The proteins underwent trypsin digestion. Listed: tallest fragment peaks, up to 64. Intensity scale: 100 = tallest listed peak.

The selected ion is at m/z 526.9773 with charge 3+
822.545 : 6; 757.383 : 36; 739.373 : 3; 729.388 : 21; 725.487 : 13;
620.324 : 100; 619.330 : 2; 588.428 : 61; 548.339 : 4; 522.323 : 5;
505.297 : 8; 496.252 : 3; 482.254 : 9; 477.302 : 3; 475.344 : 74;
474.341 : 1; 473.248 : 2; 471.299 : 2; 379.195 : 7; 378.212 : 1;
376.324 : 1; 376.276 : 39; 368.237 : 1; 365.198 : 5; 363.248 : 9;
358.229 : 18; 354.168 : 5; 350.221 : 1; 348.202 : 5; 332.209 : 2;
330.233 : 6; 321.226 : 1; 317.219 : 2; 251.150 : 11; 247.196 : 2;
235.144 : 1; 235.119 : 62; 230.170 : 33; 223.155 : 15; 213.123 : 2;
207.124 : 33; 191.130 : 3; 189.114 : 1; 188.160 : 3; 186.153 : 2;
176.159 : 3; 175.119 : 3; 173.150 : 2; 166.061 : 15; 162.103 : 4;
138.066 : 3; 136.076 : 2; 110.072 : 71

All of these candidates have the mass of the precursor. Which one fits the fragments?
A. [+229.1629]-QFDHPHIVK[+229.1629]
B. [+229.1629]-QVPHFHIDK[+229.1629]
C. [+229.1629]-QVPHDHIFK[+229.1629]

Choice A ([+229.1629]-QFDHPHIVK[+229.1629]). How many b and y ions does each candidate match? 12 for A, 2 for B and 2 for C.

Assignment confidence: 0.99
Ions assigned: 620.32 b3, 475.34 y2, 110.07 immonium H, 235.12 internal HP, 588.43 y3, 376.28 y1, 757.38 b4, 230.17 cleaved tag, 207.12 internal HP-CO, 729.39 a4, 358.23 b1, 223.16 internal HI-CO, 725.49 y4, 251.15 internal HI, 363.25 y4 2+, 505.30 b2, 379.20 b4 2+, 822.55 y5, 330.23 a1, 348.20 internal PHI, 739.37 b4-H2O, 477.30 a2, 496.25 b6 2+, 350.22 internal HIV